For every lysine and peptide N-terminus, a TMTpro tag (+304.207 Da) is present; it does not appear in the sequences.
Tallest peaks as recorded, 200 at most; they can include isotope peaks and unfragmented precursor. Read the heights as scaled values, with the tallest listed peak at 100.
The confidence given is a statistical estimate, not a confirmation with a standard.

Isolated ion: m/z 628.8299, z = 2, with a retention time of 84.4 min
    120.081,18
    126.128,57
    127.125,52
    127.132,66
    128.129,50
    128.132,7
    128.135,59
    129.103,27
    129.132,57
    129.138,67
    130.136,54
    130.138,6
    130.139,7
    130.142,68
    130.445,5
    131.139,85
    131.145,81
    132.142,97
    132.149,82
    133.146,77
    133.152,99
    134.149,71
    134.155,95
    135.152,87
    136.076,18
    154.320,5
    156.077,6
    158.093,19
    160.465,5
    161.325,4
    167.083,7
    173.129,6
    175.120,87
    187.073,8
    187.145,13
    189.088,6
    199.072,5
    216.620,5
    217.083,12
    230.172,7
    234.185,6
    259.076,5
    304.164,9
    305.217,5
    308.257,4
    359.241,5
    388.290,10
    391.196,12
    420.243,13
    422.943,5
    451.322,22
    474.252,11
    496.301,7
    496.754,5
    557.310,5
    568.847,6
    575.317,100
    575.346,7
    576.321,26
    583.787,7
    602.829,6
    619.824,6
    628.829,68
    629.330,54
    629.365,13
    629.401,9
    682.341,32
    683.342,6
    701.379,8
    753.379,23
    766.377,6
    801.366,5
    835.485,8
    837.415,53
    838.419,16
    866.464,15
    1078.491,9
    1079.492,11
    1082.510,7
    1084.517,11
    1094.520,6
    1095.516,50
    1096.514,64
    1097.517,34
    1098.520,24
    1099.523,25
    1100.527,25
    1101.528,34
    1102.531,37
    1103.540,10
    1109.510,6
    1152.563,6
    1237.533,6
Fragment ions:
175.120  y1
304.164  y2
391.196  y3
575.317  y5
837.415  y7
420.243  b1
682.341  b3
753.379  b4
866.464  b5
158.093  y1-NH3
557.310  y5-H2O
619.824  precursor-H2O++
628.829  precursor++
187.073  int DA
189.088  int SE-CO
199.072  int SE-H2O
217.083  int SE
120.081  Imm-F
305.217  intact tag
126.128  tag reporter
127.125  tag reporter
127.132  tag reporter
128.129  tag reporter
128.132  tag reporter
128.135  tag reporter
129.132  tag reporter
129.138  tag reporter
130.136  tag reporter
130.138  tag reporter
130.139  tag reporter
130.142  tag reporter
131.139  tag reporter
131.145  tag reporter
132.142  tag reporter
132.149  tag reporter
133.146  tag reporter
133.152  tag reporter
134.149  tag reporter
134.155  tag reporter
135.152  tag reporter
576.321  y5 13C
629.330  precursor++ 13C
683.342  b3 13C
838.419  y7 13C
Sequence: DFDALSER (secure)
Molecular formula: C48[13C]7H86N12[15N]2O19 | Calculated mass: 1255.6369 Da | Mass error: +6.6 ppm | Intensity explained: 75% | Backbone bonds with an ion: 6 of 7 | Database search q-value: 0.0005 | Observed mass: 1255.645 Da

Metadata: Source organism: Mus musculus. Sample details: run type: fraction series; material: hippocampus; fraction: 27. Cleaved with trypsin. Instrument: Orbitrap Exploris 480 (fragmentation by HCD).